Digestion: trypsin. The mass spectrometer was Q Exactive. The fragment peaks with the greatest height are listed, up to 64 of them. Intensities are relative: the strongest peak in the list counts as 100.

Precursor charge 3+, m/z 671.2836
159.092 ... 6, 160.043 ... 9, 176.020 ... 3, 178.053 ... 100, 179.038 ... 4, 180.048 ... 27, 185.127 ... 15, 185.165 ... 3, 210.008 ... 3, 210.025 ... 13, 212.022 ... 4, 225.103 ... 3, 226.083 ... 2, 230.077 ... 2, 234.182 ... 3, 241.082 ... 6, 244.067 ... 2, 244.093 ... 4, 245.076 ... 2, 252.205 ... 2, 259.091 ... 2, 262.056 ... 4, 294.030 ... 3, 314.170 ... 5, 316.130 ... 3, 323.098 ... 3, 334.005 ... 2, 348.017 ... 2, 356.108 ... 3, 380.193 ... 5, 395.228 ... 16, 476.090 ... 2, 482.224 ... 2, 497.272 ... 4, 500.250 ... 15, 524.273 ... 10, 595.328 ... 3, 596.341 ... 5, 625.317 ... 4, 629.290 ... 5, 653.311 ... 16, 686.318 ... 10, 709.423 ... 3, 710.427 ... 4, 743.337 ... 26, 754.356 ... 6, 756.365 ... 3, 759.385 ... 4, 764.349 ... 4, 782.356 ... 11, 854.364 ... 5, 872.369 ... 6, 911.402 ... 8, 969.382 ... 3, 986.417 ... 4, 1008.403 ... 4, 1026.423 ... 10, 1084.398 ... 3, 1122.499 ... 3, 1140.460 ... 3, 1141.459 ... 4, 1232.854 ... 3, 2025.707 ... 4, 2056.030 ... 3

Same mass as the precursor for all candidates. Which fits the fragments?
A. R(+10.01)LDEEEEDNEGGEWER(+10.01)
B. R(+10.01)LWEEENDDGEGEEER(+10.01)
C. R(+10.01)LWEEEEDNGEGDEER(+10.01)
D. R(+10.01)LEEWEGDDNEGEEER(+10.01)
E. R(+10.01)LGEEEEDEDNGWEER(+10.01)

Candidate A. Matches among the b and y ions: 15 for A, 3 for B, 3 for C, 4 for D and 4 for E.

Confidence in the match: confident, 99%
Ion assignments: 185.127: y1, 314.170: y2, 500.250: y3, 629.290: y4, 686.318: y5, 743.337: y6, 872.369: y7, 986.417: y8, 395.228: b3, 524.273: b4, 653.311: b5, 782.356: b6, 911.402: b7, 1026.423: b8, 1140.460: b9, 854.364: y7-H2O, 969.382: y8-NH3, 764.349: b6-H2O, 1008.403: b8-H2O, 252.205: a2, 625.317: a5, 754.356: a6, 226.083: int. NE-H2O, 230.077: int. DN, 241.082: int. EE-H2O, 244.093: int. NE, 245.076: int. DE, 259.091: int. EE, 316.130: int. EW, 159.092: imm. W, 1141.459: b9 iso1